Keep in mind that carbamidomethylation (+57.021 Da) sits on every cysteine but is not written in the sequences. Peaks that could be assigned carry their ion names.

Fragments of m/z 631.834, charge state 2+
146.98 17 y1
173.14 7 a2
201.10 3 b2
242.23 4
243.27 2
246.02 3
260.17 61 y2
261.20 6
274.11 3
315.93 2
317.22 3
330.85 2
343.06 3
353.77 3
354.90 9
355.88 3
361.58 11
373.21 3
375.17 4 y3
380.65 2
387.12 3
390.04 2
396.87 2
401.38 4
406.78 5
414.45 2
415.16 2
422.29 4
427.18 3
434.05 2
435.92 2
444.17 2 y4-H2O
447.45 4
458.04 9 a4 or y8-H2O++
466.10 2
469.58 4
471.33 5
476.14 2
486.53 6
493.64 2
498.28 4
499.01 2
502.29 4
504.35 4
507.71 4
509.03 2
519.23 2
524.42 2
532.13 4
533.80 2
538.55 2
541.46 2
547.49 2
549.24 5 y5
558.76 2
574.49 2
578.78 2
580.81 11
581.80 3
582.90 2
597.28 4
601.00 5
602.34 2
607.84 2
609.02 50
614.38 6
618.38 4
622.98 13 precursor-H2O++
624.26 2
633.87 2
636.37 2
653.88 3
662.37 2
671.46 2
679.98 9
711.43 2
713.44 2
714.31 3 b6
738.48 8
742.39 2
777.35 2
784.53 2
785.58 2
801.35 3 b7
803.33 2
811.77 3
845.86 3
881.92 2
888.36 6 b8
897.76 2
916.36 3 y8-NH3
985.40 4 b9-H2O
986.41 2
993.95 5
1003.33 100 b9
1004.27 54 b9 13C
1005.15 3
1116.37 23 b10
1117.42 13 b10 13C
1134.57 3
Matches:
- SLERDISSDLK - firm
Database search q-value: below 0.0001; Source protein: Copper amine oxidase-like N-terminal domain-containing protein (HMPREF0389_01489, D6GTQ0); Protein's organism: Filifactor alocis; Observed mass: 1261.653 Da; Residues the ladder does not order: S1-L2, E3-I6

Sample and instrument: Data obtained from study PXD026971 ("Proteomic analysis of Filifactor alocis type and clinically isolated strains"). Sample source (organism): Filifactor alocis. The sample: material: cells; medium: fastidious anaerobe agar; time: 3 days; extract: tryptic digest (PreOmics iST). The proteins had been digested by trypsin. Fragment spectra were generated by HCD and measured on Orbitrap Fusion. Fragment tolerance: 0.5 m/z.